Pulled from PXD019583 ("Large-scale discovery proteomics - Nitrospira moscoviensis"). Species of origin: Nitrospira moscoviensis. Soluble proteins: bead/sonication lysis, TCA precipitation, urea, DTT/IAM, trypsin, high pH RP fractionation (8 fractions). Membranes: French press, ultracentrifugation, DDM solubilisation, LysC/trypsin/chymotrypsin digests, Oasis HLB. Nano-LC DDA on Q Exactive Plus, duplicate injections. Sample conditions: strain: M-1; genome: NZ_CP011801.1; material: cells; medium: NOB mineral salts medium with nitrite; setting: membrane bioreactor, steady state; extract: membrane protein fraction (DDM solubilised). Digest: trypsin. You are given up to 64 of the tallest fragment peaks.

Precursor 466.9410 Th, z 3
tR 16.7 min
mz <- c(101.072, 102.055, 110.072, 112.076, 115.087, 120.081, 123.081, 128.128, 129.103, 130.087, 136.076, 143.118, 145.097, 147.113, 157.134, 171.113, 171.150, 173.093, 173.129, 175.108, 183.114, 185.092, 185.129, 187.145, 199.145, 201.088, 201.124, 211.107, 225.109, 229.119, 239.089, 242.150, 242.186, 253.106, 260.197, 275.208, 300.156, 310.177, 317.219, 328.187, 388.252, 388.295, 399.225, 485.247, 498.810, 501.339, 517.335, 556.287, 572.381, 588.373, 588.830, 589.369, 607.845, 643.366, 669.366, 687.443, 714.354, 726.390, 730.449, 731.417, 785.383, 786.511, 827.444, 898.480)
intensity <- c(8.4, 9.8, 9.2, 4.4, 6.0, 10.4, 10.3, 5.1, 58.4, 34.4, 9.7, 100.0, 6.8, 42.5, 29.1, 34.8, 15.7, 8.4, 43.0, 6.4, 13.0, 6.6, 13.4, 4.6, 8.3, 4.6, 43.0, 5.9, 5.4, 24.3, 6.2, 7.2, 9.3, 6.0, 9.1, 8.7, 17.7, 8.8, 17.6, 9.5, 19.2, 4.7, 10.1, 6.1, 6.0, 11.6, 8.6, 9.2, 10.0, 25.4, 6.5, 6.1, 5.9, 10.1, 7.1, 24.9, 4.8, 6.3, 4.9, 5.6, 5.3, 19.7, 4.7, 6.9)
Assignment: LAARAADGTALAGLK (confidence 99%)
Mods: none
Calculated mass: 1397.7991 Da
Matched intensity: 34%
From protein: Multifunctional fusion protein (rplJL, A0A0K2G9H7)
Residues: 57-71
Species: Nitrospira moscoviensis
Measured neutral mass: 1397.801 Da
Marked peaks:
* 129.103 = y1-H2O
* 130.087 = y1-NH3
* 147.113 = y1
* 157.134 = a2
* 185.129 = b2
* 242.150 = LAG internal
* 242.186 = y2-H2O
* 260.197 = y2
* 317.219 = y3
* 388.252 = y4
* 501.339 = y5
* 572.381 = y6
* 607.845 = y13²⁺
* 643.366 = y14²⁺
* 669.366 = b7
* 726.390 = b8
* 730.449 = y8
* 827.444 = b9
* 898.480 = b10